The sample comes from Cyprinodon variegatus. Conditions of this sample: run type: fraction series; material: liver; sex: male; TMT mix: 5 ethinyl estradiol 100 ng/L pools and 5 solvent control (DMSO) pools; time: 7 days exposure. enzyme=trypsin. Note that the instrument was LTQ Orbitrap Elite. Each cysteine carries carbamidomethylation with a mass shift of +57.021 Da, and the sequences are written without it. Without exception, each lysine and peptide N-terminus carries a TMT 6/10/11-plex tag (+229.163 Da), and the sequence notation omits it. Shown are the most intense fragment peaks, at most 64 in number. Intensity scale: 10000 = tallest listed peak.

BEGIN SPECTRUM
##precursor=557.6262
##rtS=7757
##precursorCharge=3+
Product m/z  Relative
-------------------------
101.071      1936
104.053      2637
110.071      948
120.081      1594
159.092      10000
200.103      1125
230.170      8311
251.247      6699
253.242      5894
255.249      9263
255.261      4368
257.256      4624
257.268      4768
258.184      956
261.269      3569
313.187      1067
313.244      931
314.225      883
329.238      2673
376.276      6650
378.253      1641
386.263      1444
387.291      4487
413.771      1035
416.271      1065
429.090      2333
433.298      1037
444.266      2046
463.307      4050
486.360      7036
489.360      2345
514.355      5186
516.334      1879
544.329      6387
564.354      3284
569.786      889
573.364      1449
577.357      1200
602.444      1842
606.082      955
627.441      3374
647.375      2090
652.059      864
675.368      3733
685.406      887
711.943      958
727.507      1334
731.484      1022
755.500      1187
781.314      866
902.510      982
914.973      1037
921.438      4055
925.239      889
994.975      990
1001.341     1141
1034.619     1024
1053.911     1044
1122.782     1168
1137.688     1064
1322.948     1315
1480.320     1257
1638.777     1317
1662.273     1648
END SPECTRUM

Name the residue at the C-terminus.
Lysine [K].

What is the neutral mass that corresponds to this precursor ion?
A neutral mass of 1669.857 Da follows from (m/z − 1.00728) × 3.

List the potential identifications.
VSQMMDWTSK
Certainty: 99%
Alternative assignments: none

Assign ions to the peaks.
immonium Q 101.071
immonium M 104.053
immonium W 159.092
whole tag 230.170
b1 329.238
y1 376.276
b2 416.271
y2 463.307
a3 516.334
b3 544.329
y3 564.354
a4 647.375
b4 675.368
b6 921.438